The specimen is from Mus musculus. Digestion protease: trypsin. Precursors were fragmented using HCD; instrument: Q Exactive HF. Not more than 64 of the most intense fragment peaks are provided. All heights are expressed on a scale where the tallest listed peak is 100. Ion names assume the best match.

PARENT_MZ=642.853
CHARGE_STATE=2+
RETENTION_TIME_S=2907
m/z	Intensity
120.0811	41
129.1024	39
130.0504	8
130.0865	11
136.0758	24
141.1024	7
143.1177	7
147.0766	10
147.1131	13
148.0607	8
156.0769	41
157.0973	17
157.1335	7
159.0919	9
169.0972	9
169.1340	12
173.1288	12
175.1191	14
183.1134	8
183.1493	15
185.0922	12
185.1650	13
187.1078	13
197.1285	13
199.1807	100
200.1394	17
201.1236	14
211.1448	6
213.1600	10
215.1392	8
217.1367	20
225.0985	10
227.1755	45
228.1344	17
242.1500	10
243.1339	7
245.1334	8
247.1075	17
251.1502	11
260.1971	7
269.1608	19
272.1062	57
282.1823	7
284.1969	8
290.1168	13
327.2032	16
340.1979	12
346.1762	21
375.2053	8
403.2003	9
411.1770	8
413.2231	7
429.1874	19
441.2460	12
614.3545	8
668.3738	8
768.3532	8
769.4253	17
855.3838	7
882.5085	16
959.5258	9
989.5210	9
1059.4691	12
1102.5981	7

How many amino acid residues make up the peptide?
It has 12 residues.

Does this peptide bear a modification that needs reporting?
Negative.

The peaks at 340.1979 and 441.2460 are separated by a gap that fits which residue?
The spacing comes out at 101.0481. That corresponds to threonine (T), residue mass 101.0477.

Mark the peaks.
156.0769,y1
269.1608,y2
340.1979,y3
441.2460,y4
668.3738,y6
769.4253,y7
882.5085,y8
290.1168,b3
403.2003,b4
251.1502,y2-18
272.1062,b3-18
375.2053,a4

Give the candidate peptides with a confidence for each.
GTMILTNLTALH (0.99)

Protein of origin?
Cytochrome P450 2J5 (Cyp2j5, O54749), residues 397 to 408.

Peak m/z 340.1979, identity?
m/z 340.1979 is y3: the last 3 residues (ALH), charge 1+.